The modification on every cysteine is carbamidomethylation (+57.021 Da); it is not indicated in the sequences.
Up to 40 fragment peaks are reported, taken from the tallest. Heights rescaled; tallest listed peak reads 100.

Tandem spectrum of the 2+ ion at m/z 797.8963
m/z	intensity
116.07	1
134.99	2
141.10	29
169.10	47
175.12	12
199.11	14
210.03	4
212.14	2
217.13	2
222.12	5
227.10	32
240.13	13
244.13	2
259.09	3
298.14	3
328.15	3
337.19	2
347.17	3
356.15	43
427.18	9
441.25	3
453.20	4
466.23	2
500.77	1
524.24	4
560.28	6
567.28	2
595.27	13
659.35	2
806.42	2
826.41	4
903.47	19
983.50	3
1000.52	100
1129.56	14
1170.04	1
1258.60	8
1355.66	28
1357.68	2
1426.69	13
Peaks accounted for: 175.12: y1 +R; 347.17: y3 +GD; 560.28: y5 +NV; 659.35: y6 +V; 806.42: y7 +F; 903.47: y8 +P; 1000.52: y9 +P; 500.77: y9++; 1129.56: y10 +E; 1258.60: y11 +E; 1355.66: y12 +P; 1426.69: y13 +A; 169.10: b2 +AP; 240.13: b3 +A; 337.19: b4 +P; 466.23: b5 +E; 595.27: b6 +E; 222.12: b3-H2O; 141.10: a2; 212.14: a3; 567.28: a6; 199.11: int. PE-CO; 227.10: int. PE; 259.09: int. EE; 298.14: int. APE; 356.15: int. PEE; 427.18: int. APEE; 441.25: int. PPFV; 453.20: int. PEEP; 524.24: int. PAPEE
Peptide: APAPEEPPFVNVGDR
Assignment confidence: very strong, 99%
Modified residues: none; Calculated mass: 1593.7787 Da; Precursor mass error: -0.4 ppm; Cleavages seen: 11 of 14; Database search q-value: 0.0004; Protein match: Biotin carboxyl carrier protein of acetyl-CoA carboxylase (accB, Q54761); Order not shown by the fragments: A1-P2, N11-V12, G13-D14

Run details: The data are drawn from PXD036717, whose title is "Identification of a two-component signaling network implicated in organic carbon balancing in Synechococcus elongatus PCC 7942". The sample material stems from Synechococcus elongatus PCC 7942 = FACHB-805. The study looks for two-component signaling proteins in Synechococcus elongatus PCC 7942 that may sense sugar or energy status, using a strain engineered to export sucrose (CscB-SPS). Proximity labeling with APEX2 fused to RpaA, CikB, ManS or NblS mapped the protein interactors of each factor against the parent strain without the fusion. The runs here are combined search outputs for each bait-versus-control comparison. Recorded for this sample: strain: PCC 7942; material: cells; genotype: sucrose export strain (CscB-SPS); extract: streptavidin-enriched biotinylated proteins; comparison: CikB-APEX2 bait versus parent strain without fusion. enzyme=trypsin. What were the spectra measured on? Q Exactive. The software merged each recognised isotope cluster into one peak at charge 1.